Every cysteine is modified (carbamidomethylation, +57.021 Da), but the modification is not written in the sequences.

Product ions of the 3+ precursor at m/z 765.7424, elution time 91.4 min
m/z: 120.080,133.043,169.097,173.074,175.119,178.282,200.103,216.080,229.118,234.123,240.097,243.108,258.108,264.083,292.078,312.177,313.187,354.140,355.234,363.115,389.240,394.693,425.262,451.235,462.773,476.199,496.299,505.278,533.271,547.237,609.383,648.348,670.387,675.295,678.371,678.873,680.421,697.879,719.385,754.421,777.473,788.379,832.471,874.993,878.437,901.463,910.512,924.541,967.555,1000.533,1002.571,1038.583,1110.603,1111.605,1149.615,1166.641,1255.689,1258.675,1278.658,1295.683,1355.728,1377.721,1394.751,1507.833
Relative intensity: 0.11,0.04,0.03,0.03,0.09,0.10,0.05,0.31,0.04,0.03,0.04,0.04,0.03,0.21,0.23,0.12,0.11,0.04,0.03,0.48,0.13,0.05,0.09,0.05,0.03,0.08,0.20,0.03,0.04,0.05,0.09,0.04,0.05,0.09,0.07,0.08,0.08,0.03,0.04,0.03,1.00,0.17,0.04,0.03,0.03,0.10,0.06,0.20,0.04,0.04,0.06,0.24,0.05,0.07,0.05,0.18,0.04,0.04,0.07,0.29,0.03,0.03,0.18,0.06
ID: CMALAQLLVEQNFPAIAIHR [0.99]
Mods: only the fixed ones
Molecular formula: C102H167N29O27S2
Precursor error: +1.1 ppm
Matched intensity: 81%
Backbone bonds with an ion: 18 of 19
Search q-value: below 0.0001
Protein match: ATP-dependent RNA helicase DDX39A (DDX39A, O00148)
Protein positions: 299-318
Taxon: Homo sapiens
Precursor neutral mass: 2294.205 Da
Fragment assignments: 175.119 (y1), 312.177 (y2), 425.262 (y3), 496.299 (y4), 609.383 (y5), 680.421 (y6), 777.473 (y7), 389.240 (y7++), 924.541 (y8), 462.773 (y8++), 1038.583 (y9), 1166.641 (y10), 1295.683 (y11), 648.348 (y11++), 1394.751 (y12), 697.879 (y12++), 1507.833 (y13), 754.421 (y13++), 874.993 (y15++), 910.512 (y16++), 1002.571 (y18++), 292.078 (b2), 363.115 (b3), 476.199 (b4), 547.237 (b5), 675.295 (b6), 788.379 (b7), 901.463 (b8), 1000.533 (b9), 1149.615 (y10-NH3), 1278.658 (y11-NH3), 1377.721 (y12-NH3), 133.043 (a1), 264.083 (a2), 169.097 (PA internal), 200.103 (AQ internal), 229.118 (VE internal), 240.097 (EQ-H2O internal), 243.108 (QN internal), 258.108 (EQ internal), 313.187 (LAQ internal), 355.234 (QLL internal), 120.080 (Imm-F)

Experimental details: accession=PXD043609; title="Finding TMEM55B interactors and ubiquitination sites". The sample comes from Homo sapiens. Protease for the digest: trypsin. The instrument was Orbitrap Fusion Lumos, and the fragmentation method was HCD.